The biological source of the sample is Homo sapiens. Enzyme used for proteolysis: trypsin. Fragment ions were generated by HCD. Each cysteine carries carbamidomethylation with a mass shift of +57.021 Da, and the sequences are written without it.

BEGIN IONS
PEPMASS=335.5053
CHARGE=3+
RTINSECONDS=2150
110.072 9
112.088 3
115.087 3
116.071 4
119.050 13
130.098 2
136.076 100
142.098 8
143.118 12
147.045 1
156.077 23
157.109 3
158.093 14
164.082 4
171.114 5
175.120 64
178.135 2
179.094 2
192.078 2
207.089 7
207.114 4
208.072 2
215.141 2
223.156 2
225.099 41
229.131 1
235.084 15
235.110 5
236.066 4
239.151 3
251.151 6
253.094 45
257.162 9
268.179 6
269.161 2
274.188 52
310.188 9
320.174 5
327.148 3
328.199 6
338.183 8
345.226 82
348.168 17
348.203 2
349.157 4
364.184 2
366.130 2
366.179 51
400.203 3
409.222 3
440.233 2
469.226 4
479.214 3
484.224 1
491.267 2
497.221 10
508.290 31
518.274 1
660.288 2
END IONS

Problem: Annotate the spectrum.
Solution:
y1 +R 175.120
y2 +V 274.188
y3 +A 345.226
y4 +Y 508.290
b2 +N[+0.9840]H 253.094
b3 +L 366.179
b4 +M 497.221
b5 +Y 660.288
y1-H2O 157.109
y1-NH3 158.093
y2-NH3 257.162
y3-NH3 328.199
y4-NH3 491.267
b2-H2O 235.084
b2-NH3 236.066
b3-H2O 348.168
b4-H2O 479.214
a2 225.099
a3 338.183
a4 469.226
AV-CO internal 143.118
AV internal 171.114
YA-CO internal 207.114
HL-CO internal 223.156
YA internal 235.110
HL internal 251.151
imm(H) 110.072
imm(R-NH3) 112.088
imm(Y) 136.076

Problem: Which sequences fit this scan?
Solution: N[+0.9840]HLMYAVR, probability 99%